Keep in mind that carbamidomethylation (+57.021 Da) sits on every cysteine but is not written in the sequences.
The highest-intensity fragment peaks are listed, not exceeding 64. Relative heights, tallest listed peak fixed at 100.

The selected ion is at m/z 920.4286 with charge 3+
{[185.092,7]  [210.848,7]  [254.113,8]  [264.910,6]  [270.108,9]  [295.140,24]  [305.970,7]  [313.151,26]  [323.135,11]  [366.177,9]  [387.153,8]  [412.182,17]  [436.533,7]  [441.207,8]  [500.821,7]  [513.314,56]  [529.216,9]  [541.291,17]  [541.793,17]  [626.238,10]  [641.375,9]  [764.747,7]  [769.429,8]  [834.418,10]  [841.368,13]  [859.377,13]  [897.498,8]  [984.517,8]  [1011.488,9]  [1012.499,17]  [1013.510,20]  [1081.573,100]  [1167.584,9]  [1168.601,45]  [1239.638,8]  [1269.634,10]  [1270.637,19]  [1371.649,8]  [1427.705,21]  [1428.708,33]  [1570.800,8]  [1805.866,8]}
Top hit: PSQPSSSSTPSSDSSTASPSQQQPQIR (probable, 90%)
Precursor error: -0.1 ppm | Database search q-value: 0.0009 | Observed mass: 2758.264 Da | Specificity: one end was not made by the enzyme | Stretches of unproven order: P1-S2, P4-T9, P10-S14, S15-T16, P24-R27
Annotation:
- 185.092: b2
- 295.140: b3-H2O
- 313.151: b3
- 387.153: int(PSSD)
- 441.207: int(PSQQ)
- 513.314: y4
- 541.291: y9++
- 541.793: y9++ isotope
- 641.375: y5
- 769.429: y6
- 841.368: b9-H2O
- 859.377: b9
- 897.498: y7
- 984.517: y8
- 1081.573: y9
- 1168.601: y10
- 1239.638: y11
- 1427.705: y13
- 1428.708: y13 isotope

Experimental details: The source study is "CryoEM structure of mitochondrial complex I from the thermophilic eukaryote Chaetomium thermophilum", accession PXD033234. The sample is from Thermochaetoides thermophila. Sample conditions: material: purified mitochondrial complex I. The proteins were cleaved with trypsin. Fragmentation was carried out by HCD, with Orbitrap Fusion Lumos as the instrument.